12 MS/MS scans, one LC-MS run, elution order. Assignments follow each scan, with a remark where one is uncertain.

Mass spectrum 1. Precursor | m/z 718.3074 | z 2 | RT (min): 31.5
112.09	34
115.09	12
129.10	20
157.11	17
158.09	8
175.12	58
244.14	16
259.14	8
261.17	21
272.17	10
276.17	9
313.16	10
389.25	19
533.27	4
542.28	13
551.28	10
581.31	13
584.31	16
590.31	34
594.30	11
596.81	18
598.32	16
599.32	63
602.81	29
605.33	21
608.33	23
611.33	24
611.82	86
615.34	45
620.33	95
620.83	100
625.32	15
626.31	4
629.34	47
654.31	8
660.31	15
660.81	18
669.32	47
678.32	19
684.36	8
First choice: RSS[+79.9663]RSS[+79.9663]PELTR
Conf.: about even, 45%
Also possible: RSSRS[+79.9663]S[+79.9663]PELTR (less likely, 35%); RS[+79.9663]SRSS[+79.9663]PELTR (less likely, 15%)
Precursor neutral mass: 1434.600 Da
Ions assigned (best match): y1 175.12 | y2 276.17 | y3 389.25 | y5 615.34 | b2 244.14 | y1-H2O 157.11 | y1-NH3 158.09 | y2-NH3 259.14 | y5-NH3 598.32 | y6-H3PO4 684.36 | b3-H3PO4 313.16 | precursor-H3PO4^2 669.32 | immonium R-NH3 112.09

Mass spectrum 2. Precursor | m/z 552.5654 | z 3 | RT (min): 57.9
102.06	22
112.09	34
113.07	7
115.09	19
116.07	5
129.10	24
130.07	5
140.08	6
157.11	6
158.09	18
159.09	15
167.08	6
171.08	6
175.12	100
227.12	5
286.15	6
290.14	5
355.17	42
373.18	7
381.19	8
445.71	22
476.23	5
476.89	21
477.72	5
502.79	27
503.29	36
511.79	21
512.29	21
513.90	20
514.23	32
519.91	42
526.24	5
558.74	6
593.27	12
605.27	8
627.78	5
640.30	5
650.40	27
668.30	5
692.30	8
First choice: ESRPS[+79.9663]EEREWDR
Conf.: almost certain, 98%
Also possible: -
Chemical formula: C64H99N22O28P
Error: +0.4 ppm
Matched intensity: 54%
Precursor neutral mass: 1654.674 Da
Ions assigned: y1 175.12 | y2 290.14 | y3 476.23 | y4 605.27 | y5^2 381.19 | y6^2 445.71 | b3 373.18 | y1-H2O 157.11 | y1-NH3 158.09 | y9-H3PO4^2 593.27 | b3-H2O 355.17 | b6-H3PO4 668.30 | b11-H3PO4^2 692.30 | a1 102.06 | precursor-H3PO4^3 519.91 | int(ER) 286.15 | immonium R-NH3 112.09 | immonium W 159.09

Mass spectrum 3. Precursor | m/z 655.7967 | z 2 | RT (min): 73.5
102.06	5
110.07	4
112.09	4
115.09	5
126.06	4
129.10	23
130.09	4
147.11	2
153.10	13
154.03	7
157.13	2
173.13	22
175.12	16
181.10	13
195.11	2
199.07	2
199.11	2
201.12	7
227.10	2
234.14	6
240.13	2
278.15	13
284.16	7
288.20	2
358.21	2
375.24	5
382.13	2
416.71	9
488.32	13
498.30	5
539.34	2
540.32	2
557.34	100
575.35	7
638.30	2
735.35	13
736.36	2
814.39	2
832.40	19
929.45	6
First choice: SLT[+79.9663]PPPSSTESK
Conf.: almost certain, 98%
Also possible: -
Chemical formula: C52H88N13O24P
Error: -1.1 ppm
Matched intensity: 36%
Precursor neutral mass: 1309.579 Da
Ions assigned: y1 147.11 | y2 234.14 | y6 638.30 | y7 735.35 | y8 832.40 | y8^2 416.71 | y9 929.45 | b2 201.12 | b3 382.13 | y1-H2O 129.10 | y1-NH3 130.09 | y8-H2O 814.39 | b3-H3PO4 284.16 | a2 173.13 | immonium E 102.06

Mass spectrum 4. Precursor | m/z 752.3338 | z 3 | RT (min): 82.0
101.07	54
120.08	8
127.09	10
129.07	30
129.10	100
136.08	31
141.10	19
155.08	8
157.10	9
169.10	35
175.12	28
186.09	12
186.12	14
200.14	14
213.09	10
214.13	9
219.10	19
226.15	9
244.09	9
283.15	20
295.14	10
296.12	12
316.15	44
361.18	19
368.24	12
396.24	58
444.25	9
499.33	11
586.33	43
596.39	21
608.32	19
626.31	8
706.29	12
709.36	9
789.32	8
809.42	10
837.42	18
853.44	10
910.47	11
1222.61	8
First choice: RGS[+79.9663]LPDTQPSQGPST[+79.9663]PKGER
Conf.: more likely than not, 70%
Also possible: RGS[+79.9663]LPDTQPSQGPS[+79.9663]TPKGER (less likely, 30%)
Precursor neutral mass: 2253.980 Da
Ions assigned (best match): y1 175.12 | y3 361.18 | y5 586.33 | b2 214.13 | b6 706.29 | y8-H3PO4 853.44 | y9-H3PO4 910.47 | y12-H3PO4 1222.61 | b3-H3PO4 283.15 | b4-H3PO4 396.24 | b6-H3PO4 608.32 | b7-H3PO4 709.36 | b7-H2O 789.32 | b8-H3PO4 837.42 | immonium Q 101.07

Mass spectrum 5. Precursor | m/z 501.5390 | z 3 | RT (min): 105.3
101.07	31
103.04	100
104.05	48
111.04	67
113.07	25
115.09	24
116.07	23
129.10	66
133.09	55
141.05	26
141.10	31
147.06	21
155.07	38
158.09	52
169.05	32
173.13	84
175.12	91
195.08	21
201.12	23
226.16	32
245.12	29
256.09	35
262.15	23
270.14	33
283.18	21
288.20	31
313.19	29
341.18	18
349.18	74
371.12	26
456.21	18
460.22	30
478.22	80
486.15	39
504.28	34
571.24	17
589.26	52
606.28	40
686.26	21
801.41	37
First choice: SIS[+79.9663]ADDDLQESSR
Conf.: highly likely, 90%
Also possible: S[+79.9663]ISADDDLQESSR (less likely, 10%)
Chemical formula: C55H92N17O30P
Error: +1.2 ppm
Matched intensity: 46%
Precursor neutral mass: 1501.595 Da
Ions assigned (best match): y1 175.12 | y2 262.15 | y3 349.18 | y4 478.22 | y5 606.28 | b2 201.12 | y1-NH3 158.09 | y2-NH3 245.12 | y4-H2O 460.22 | y5-NH3 589.26 | b3-H3PO4 270.14 | b4-H3PO4 341.18 | b5-H3PO4 456.21 | b6-H3PO4 571.24 | b7-H3PO4 686.26 | a2 173.13 | immonium Q 101.07

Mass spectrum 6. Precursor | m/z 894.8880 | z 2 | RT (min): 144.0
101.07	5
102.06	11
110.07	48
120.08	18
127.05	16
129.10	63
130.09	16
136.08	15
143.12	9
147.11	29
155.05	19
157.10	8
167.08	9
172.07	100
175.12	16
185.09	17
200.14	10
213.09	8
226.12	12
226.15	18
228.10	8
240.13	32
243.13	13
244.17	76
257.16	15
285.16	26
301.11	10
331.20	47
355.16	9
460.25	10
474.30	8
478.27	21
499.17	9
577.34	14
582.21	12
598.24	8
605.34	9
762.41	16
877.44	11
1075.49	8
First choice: GNIETTS[+79.9663]EDGQVFSPK
Conf.: more likely than not, 70%
Also possible: GNIET[+79.9663]TSEDGQVFSPK (less likely, 15%); GNIETT[+79.9663]SEDGQVFSPK (less likely, 15%)
Precursor neutral mass: 1787.761 Da
Ions assigned (best match): y1 147.11 | y2 244.17 | y3 331.20 | y4 478.27 | y5 577.34 | y7 762.41 | y8 877.44 | b2 172.07 | b3 285.16 | y1-H2O 129.10 | y1-NH3 130.09 | y2-H2O 226.15 | y4-H2O 460.25 | y10-H3PO4 1075.49 | b2-NH3 155.05 | a3 257.16 | int(SP-CO) 157.10 | int(SP-H2O) 167.08 | int(SP) 185.09 | int(IE) 243.13 | int(DGQ) 301.11 | immonium Q 101.07 | immonium E 102.06 | immonium F 120.08

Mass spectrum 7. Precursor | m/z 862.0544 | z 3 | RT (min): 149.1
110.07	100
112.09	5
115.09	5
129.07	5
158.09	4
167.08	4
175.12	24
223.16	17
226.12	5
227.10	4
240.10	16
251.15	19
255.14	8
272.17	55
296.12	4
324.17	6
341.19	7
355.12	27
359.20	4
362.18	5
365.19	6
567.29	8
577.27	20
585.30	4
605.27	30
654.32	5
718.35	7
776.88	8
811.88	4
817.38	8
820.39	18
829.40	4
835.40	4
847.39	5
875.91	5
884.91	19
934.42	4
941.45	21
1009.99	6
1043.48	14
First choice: [-17.0265]-QQDLHLESPQRQPEYS[+79.9663]PESPR
Conf.: more likely than not, 80%
Also possible: [-17.0265]-QQDLHLESPQRQPEYSPES[+79.9663]PR (less likely, 20%)
Precursor neutral mass: 2583.141 Da
Ions assigned (best match): y1 175.12 | y2 272.17 | y3 359.20 | y5 585.30 | b2 240.10 | b3 355.12 | b5 605.27 | b6 718.35 | b7 847.39 | b8 934.42 | b14^2 835.40 | y1-NH3 158.09 | y2-NH3 255.14 | y3-H2O 341.19 | y5-H2O 567.29 | y6-H3PO4 654.32 | y7-H3PO4 817.38 | y9-H3PO4 1043.48 | y13-H3PO4^2 776.88 | y14-H3PO4^2 820.39 | y15-H3PO4^2 884.91 | y16-H3PO4^2 941.45 | y17-H3PO4^2 1009.99 | a5 577.27 | precursor-H3PO4^3 829.40 | int(LH-CO) 223.16 | int(PQ) 226.12 | int(PE) 227.10 | int(LH) 251.15 | immonium H 110.07 | immonium R-NH3 112.09

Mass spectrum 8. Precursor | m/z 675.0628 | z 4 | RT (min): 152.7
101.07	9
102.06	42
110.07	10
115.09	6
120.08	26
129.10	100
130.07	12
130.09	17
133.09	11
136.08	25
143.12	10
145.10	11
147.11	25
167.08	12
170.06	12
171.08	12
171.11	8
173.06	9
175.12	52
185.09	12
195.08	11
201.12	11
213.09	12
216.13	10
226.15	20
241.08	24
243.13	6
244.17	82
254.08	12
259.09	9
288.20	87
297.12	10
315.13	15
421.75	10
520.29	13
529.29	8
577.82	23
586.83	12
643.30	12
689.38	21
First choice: KSFSKEELM[+15.9949]SSDLEET[+79.9663]AGSTSIPK
Conf.: less likely, 20%
Also possible: KSFS[+79.9663]KEELM[+15.9949]SSDLEETAGSTSIPK (less likely, 15%); KSFSKEELM[+15.9949]S[+79.9663]SDLEETAGSTSIPK (less likely, 10%); KSFSKEELM[+15.9949]SS[+79.9663]DLEETAGSTSIPK (less likely, 10%); none of these (about even, 45%)
Precursor neutral mass: 2696.222 Da
Ions assigned (best match): y1 147.11 | y2 244.17 | y7 689.38 | b2 216.13 | y1-H2O 129.10 | y1-NH3 130.09 | y2-H2O 226.15 | immonium E 102.06 | immonium F 120.08

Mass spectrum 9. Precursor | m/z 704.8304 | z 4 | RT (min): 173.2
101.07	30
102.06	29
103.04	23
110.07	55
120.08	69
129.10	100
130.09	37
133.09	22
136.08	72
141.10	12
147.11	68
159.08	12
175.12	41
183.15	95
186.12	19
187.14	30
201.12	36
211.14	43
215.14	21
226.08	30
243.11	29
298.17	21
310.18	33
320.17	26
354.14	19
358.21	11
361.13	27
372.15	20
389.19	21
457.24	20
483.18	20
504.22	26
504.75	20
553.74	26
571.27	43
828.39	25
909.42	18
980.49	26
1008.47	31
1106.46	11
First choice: RYS[+79.9663]DKYNVPISSADIAQNQEFYK
Conf.: highly likely, 90%
Also possible: -
Chemical formula: C122H183N32O43P
Error: +2.5 ppm
Matched intensity: 58%
Precursor neutral mass: 2815.292 Da
Ions assigned: y1 147.11 | y2 310.18 | y3 457.24 | y6 828.39 | b2 320.17 | b8 1106.46 | b8^2 553.74 | y1-H2O 129.10 | y1-NH3 130.09 | b3-H3PO4 389.19 | b4-H3PO4 504.22 | b7-H3PO4 909.42 | b8-H3PO4^2 504.75 | int(PIS) 298.17 | int(NQE-H2O) 354.14 | int(SSAD) 361.13 | int(NQE) 372.15 | int(PISSAD) 571.27 | immonium Q 101.07 | immonium E 102.06 | immonium F 120.08 | immonium Y 136.08

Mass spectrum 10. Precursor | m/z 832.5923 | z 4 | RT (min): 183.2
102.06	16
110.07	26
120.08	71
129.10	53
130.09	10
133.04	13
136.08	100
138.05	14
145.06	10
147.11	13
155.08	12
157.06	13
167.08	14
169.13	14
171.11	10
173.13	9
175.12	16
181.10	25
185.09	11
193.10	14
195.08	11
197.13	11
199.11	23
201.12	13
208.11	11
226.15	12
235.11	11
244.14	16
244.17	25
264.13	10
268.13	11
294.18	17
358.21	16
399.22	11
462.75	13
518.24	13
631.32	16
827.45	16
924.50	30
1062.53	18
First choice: unidentified
Precursor neutral mass: 3326.340 Da

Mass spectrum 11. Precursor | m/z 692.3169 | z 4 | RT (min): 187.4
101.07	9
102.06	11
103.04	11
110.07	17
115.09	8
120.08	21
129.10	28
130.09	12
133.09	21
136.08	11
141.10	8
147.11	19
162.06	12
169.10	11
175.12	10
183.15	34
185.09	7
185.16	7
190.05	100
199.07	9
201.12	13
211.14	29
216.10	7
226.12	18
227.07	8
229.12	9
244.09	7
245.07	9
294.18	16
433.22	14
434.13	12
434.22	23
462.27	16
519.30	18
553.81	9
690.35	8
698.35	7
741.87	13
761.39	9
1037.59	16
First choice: [+42.0106]-M[+15.9949]EDLDQSPLVSSSDS[+79.9663]PPRPQPAFK
Conf.: highly likely, 85%
Also possible: none of these (less likely, 15%)
Chemical formula: C115H181N30O45PS
Error: +4.7 ppm
Matched intensity: 76%
Precursor neutral mass: 2765.238 Da
Ions assigned: y1 147.11 | y2 294.18 | y4 462.27 | y9 1037.59 | y9^2 519.30 | b1 190.05 | b3 434.13 | y1-H2O 129.10 | y1-NH3 130.09 | y10-H3PO4^2 553.81 | y13-H3PO4^2 698.35 | y14-H3PO4^2 741.87 | a1 162.06 | int(PA-CO) 141.10 | int(PA) 169.10 | int(PL-CO) 183.15 | int(SP) 185.09 | int(DL-CO) 201.12 | int(PL) 211.14 | int(QS) 216.10 | int(PQ) 226.12 | int(ED-H2O) 227.07 | int(DL) 229.12 | int(DQ) 244.09 | int(ED) 245.07 | immonium Q 101.07 | immonium E 102.06 | immonium F 120.08

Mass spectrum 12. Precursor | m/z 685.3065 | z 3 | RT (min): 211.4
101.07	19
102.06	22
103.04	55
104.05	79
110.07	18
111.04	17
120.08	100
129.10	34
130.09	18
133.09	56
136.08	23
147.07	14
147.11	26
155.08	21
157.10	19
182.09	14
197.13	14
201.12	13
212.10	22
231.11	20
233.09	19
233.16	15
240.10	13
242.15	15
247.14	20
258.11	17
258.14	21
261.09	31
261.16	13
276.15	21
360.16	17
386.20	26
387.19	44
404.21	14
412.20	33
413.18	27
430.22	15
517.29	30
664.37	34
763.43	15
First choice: QAFT[+79.9663]PSSTMMEVFLQEK
Conf.: about even, 50%
Also possible: QAFTPS[+79.9663]STMMEVFLQEK (less likely, 20%); QAFTPSS[+79.9663]TMMEVFLQEK (less likely, 10%); QAFTPSST[+79.9663]MMEVFLQEK (less likely, 10%)
Precursor neutral mass: 2052.898 Da
Ions assigned (best match): y1 147.11 | y2 276.15 | y3 404.21 | y4 517.29 | y5 664.37 | y6 763.43 | y1-H2O 129.10 | y1-NH3 130.09 | y2-H2O 258.14 | y3-H2O 386.20 | y3-NH3 387.19 | b2-H2O 182.09 | a1 101.07 | int(TM) 233.09 | int(FL-CO) 233.16 | int(QE-H2O) 240.10 | int(LQ) 242.15 | int(VF) 247.14 | int(QE) 258.11 | int(ME) 261.09 | int(FL) 261.16 | int(MEV) 360.16 | immonium E 102.06 | immonium M 104.05 | immonium F 120.08

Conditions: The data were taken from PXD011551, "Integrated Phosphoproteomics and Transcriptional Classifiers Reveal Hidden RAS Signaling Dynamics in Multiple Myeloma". The sample was sourced from Homo sapiens. Conditions of this sample: health: multiple myeloma; strain: MM.1S; extract: phosphopeptide enrichment (Fe3+-IMAC). enzyme=trypsin. Precursors were fragmented using HCD; instrument: Q Exactive Plus.